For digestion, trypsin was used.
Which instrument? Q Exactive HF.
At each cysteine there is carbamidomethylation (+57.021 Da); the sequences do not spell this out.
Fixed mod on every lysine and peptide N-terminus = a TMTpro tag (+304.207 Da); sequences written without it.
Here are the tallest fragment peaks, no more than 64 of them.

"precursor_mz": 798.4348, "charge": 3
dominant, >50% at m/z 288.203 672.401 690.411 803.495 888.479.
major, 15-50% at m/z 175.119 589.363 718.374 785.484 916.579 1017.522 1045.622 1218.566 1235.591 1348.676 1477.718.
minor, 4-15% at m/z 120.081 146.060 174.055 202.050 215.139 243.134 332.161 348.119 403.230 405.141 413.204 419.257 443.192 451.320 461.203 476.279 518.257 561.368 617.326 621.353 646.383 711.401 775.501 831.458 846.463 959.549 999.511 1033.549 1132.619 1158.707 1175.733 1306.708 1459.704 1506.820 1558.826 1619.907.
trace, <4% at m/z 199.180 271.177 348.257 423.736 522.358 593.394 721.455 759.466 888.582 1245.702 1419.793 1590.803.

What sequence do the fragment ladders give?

Precursor at m/z 798.4348 and 3+, hence neutral mass 2392.283 Da.

Beginning at water plus a proton (19.018), read the y ions from the C-terminus:
y1 175.119: +156.101 = R
y2 288.203: +113.084 = L/I
y3 403.230: +115.027 = D
y4 518.257: +115.027 = D
y5 617.326: +99.069 = V
y6 718.374: +101.048 = T
y7 831.458: +113.084 = L/I
y8 888.479: +57.021 = G
y9 1017.522: +129.043 = E
y(n) 1235.591: +218.069 = a gap that may be A + M(+15.99), or M + S (this step gives no order)
y(n) 1348.676: +113.085 = L/I
y(n) 1477.718: +129.042 = E
y(n) 1590.803: +113.085 = L/I
Going from the last y ion to the whole peptide (MH+): 802.49 = a stretch of undetermined residues

b ions read from the N-terminal end; the starting point is a proton (1.007):
b1 419.257: +418.250 = N with the terminal +304.21
b2 476.279: +57.022 = G
b3 589.363: +113.084 = L/I
b4 690.411: +101.048 = T
b5 803.495: +113.084 = L/I
b6 916.579: +113.084 = L/I
b7 1045.622: +129.043 = E
b8 1158.707: +113.085 = L/I

Together the steps give NGLTLLEL[218.069]EGLTVDDLR, with each open stretch written as its mass. Mass does not tell L from I, so L stands for either.

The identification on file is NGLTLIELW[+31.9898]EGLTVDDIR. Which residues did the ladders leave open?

W[+31.9898] accounts for the 218.069 gap (calc. 218.069).
Total: 2392.281 Da calculated, 2392.283 Da from the precursor.

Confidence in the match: probable, 90%
What each peak is: y1 = 175.119, y2 = 288.203, y3 = 403.230, y4 = 518.257, y5 = 617.326, y6 = 718.374, y7 = 831.458, y8 = 888.479, y9 = 1017.522, y10 = 1235.591, y11 = 1348.676, y12 = 1477.718, y13 = 1590.803, b1 = 419.257, b2 = 476.279, b3 = 589.363, b4 = 690.411, b5 = 803.495, b6 = 916.579, b7 = 1045.622, b8 = 1158.707, y2-17 = 271.177, y9-18 = 999.511, y10-17 = 1218.566, y12-18 = 1459.704, b4-18 = 672.401, b5-18 = 785.484, a3 = 561.368, a5 = 775.501, a6 = 888.582, internal-LT = 215.139, internal-IE = 243.134, internal-LW[+31.9898] = 332.161, internal-W[+31.9898]E = 348.119, internal-W[+31.9898]EG = 405.141, internal-ELW[+31.9898]-18 = 443.192, internal-ELW[+31.9898] = 461.203